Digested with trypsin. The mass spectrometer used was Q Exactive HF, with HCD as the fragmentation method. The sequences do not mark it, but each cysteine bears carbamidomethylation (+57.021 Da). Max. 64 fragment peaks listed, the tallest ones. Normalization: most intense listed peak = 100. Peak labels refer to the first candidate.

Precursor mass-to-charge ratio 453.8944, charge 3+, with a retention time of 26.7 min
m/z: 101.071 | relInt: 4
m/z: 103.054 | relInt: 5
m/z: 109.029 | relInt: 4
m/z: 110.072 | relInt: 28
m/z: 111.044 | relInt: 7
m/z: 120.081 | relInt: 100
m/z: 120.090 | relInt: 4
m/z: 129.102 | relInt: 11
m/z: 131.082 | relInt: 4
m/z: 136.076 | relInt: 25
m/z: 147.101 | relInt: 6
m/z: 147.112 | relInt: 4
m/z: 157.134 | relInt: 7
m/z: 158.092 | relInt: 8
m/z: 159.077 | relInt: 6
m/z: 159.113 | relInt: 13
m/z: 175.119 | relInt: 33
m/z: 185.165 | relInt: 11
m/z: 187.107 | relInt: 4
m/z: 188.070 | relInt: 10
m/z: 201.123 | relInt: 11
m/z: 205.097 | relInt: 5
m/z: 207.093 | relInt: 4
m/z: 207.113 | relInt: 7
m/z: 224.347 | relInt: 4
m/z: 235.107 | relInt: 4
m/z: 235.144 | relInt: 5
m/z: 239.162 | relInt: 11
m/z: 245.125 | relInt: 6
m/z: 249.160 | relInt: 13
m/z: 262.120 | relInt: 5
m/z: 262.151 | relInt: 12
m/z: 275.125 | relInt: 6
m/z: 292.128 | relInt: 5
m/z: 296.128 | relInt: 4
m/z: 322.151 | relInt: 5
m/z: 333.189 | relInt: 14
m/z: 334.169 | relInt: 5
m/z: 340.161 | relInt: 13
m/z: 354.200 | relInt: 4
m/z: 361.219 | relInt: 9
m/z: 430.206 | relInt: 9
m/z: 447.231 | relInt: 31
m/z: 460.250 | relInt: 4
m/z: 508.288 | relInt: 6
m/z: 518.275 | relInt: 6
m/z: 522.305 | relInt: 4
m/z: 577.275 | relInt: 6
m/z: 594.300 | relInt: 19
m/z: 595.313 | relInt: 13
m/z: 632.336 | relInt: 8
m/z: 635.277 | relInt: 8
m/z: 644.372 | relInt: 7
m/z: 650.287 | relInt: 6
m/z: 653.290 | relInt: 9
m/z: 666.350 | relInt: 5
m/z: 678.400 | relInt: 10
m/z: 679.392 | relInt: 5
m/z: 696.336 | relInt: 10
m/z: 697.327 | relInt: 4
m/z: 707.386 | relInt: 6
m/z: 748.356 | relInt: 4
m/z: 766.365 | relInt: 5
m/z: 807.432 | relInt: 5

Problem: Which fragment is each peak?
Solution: 120.081 (F immonium), 175.119 (y1), 447.231 (y4), 110.072 (H immonium), 594.300 (y5), 333.189 (y3), 340.161 (b3), 262.151 (y2), 653.290 (b6), 430.206 (y4-NH3), 158.092 (y1-NH3), 635.277 (b6-H2O), 245.125 (y2-NH3), 707.386 (y6), 159.077 (int. AS), 577.275 (y5-NH3), 322.151 (b3-H2O), 262.120 (int. FN), 748.356 (b7-H2O), 131.082 (int. AS-CO)

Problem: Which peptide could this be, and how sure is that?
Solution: TTHPDTLFNASR
Posterior probability: 99%